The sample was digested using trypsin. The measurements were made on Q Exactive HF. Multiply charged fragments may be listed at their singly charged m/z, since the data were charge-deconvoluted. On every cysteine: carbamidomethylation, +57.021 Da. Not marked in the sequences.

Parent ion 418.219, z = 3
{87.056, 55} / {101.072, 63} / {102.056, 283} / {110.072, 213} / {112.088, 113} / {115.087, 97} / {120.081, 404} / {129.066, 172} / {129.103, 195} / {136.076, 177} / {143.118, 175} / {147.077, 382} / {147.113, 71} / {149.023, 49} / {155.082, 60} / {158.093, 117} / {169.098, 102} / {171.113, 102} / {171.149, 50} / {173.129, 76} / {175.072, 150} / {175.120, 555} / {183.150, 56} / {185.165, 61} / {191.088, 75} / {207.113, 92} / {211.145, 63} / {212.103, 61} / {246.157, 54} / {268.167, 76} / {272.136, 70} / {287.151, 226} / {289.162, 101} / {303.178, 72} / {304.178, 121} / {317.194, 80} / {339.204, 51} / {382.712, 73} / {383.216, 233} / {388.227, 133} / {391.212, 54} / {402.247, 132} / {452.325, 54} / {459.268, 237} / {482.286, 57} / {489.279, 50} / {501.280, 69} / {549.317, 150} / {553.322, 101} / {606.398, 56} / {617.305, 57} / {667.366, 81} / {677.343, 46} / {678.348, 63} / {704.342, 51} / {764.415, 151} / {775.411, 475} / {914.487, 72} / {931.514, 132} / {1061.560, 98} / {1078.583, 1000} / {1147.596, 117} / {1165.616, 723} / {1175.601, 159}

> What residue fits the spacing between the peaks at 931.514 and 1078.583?
The interval measures 147.069 and matches phenylalanine (F), residue mass 147.068.

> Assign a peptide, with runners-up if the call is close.
SSFRPEFLNR
Match probability: 99%

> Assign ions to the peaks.
y8 1078.583; y9 1165.616; y1 175.120; y6 775.411; immonium F 120.081; a2 147.077; immonium E 102.056; b2 175.072; y4 549.317; y7 931.514; y3 402.247; int(FR) 304.178; y1-NH3 158.093; y9-H2O 1147.596; immonium R-NH3 112.088; y2 289.162; y8-NH3 1061.560; y7-NH3 914.487; y2-NH3 272.136; immonium N 87.056; int(SFR) 391.212; b6 704.342